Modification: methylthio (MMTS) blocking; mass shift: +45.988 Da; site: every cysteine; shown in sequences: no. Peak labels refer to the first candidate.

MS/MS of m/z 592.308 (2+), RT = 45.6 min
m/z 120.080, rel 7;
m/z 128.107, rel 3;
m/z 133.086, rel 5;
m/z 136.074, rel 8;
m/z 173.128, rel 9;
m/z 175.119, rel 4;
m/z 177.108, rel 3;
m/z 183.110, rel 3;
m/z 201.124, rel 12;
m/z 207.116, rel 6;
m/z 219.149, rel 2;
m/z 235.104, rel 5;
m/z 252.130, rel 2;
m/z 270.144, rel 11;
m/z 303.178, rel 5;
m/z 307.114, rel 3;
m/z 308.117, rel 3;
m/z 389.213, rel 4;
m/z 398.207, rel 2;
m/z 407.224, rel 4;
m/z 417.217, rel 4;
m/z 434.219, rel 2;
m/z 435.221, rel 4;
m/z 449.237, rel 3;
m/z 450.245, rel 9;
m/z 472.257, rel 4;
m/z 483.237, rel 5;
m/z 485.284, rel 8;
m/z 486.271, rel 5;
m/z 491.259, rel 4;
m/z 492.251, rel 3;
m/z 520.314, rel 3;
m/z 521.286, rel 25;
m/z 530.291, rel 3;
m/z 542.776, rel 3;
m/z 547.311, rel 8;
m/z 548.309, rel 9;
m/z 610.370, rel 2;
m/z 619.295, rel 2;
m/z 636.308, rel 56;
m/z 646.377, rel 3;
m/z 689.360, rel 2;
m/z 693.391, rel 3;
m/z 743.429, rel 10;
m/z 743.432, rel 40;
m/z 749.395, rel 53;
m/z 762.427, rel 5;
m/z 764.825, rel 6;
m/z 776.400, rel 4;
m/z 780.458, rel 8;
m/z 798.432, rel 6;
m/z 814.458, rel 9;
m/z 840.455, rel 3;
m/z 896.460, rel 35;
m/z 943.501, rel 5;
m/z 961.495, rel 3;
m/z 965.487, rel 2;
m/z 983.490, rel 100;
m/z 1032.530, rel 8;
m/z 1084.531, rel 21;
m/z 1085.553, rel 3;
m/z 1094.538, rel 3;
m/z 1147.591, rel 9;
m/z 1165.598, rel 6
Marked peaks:
175.12 → y1
303.18 → y2
450.25 → y3
521.29 → y4
636.31 → y5
749.40 → y6
896.46 → y7
983.49 → y8
492.25 → y8(2+)
1084.53 → y9
542.78 → y9(2+)
201.12 → b2
435.22 → b4
548.31 → b5
965.49 → y8-18
183.11 → b2-18
270.14 → b3-18
417.22 → b4-18
530.29 → b5-18
173.13 → a2
407.22 → a4
520.31 → a5
207.12 → int(SF-28)
235.10 → int(SF)
449.24 → int(TSFL)
120.08 → immonium F
Best candidate: VTSFLDAFQR, high
Chemical formula: C54H82N14O16
Theoretical neutral mass: 1182.6033 Da
Explained intensity: 65%
Cleavages seen: 9 of 9
From protein: Phosphoglycerate mutase (Tb11.02.0430, Q386M0)
Protein positions: 276-285
Order not shown by the fragments: none

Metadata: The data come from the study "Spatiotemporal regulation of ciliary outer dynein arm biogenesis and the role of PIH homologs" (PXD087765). Sample source (organism): Trypanosoma brucei. Sample details: genotype: PIH1D1 RNAi knockdown. The enzyme used for digestion was trypsin. Tandem mass spectra were obtained on TripleTOF 5600.